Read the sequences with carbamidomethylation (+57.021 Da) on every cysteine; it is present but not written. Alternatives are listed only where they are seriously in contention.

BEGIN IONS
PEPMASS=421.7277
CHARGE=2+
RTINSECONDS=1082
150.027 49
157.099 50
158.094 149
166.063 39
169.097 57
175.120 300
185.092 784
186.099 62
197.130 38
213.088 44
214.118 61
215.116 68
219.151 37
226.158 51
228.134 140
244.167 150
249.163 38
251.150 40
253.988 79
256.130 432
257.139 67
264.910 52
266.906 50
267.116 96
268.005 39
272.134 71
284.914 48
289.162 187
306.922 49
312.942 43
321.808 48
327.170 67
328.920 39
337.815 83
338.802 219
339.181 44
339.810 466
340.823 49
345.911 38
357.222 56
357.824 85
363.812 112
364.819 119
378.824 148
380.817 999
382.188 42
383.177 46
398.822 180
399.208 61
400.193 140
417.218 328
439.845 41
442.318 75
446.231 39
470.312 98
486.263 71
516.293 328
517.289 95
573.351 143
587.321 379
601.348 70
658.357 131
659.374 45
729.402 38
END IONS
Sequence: [Acetyl]-AAAAVQGGR
Assignment confidence: very high
PTMs: acetylation on the N-terminus; Calculated mass: 841.4406 Da; Mass error: +0.3 ppm; Explained intensity: 45%; Cleavages seen: 7 of 8; Protein: Signal peptidase complex subunit 2 (SPCS2, Q15005); Protein's organism: Homo sapiens; Observed mass: 841.441 Da; Residues the ladder does not order: none
Fragment matches: 185.092 (b2), 256.130 (b3), 587.321 (y6), 417.218 (y4), 516.293 (y5), 175.120 (y1), 289.162 (y3), 158.094 (y1-NH3), 228.134 (a3), 400.193 (y4-NH3), 658.357 (y7), 272.134 (y3-NH3), 215.116 (y2-NH3), 327.170 (b4), 399.208 (y4-H2O), 214.118 (int AAA), 157.099 (a2), 729.402 (y8)

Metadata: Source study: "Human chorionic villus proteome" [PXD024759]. Sample: Homo sapiens. Chorionic villi homogenized in SDS or urea-thiourea buffer; SDS removed by 1DE-gel concentration then in-gel trypsin digestion, or in-solution digestion; nanoLC C18, Q Exactive HF-X, HCD top 20. Experimental condition: material: chorionic villus. Proteins were cut into peptides with trypsin.